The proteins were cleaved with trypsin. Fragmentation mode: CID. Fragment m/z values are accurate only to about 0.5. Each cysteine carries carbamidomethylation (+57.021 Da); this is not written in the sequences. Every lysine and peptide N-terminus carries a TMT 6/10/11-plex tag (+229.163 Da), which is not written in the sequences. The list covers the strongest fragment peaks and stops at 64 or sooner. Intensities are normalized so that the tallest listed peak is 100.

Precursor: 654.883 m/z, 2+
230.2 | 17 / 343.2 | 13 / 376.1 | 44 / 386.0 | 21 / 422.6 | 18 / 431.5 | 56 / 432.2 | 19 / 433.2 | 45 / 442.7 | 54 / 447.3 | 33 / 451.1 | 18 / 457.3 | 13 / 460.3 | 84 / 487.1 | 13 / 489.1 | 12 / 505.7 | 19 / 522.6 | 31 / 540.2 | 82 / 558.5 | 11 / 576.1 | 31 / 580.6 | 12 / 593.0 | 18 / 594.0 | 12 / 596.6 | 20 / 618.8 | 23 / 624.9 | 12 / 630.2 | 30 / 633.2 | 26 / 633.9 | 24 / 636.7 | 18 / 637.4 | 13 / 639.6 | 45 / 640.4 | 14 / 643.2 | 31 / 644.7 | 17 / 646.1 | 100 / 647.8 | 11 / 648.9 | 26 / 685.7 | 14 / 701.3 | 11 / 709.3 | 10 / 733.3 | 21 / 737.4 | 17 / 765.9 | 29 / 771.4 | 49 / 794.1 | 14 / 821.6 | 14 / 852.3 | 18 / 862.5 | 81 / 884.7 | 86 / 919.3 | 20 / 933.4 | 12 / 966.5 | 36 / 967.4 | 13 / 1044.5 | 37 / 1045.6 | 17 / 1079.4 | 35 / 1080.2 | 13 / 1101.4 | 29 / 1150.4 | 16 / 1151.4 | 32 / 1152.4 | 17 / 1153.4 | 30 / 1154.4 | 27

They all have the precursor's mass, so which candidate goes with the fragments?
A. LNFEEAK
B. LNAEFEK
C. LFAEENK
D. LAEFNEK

The peptide is LNFEEAK (A).

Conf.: highly likely, 90%
Assigned peaks:
* 376.1 = y(1)
* 447.3 = y(2)
* 576.1 = y(3)
* 852.3 = y(5)
* 966.5 = y(6)
* 343.2 = b(1)
* 457.3 = b(2)
* 733.3 = b(4)
* 862.5 = b(5)
* 933.4 = b(6)
* 646.1 = prec-H2O²⁺
* 967.4 = y(6) isotope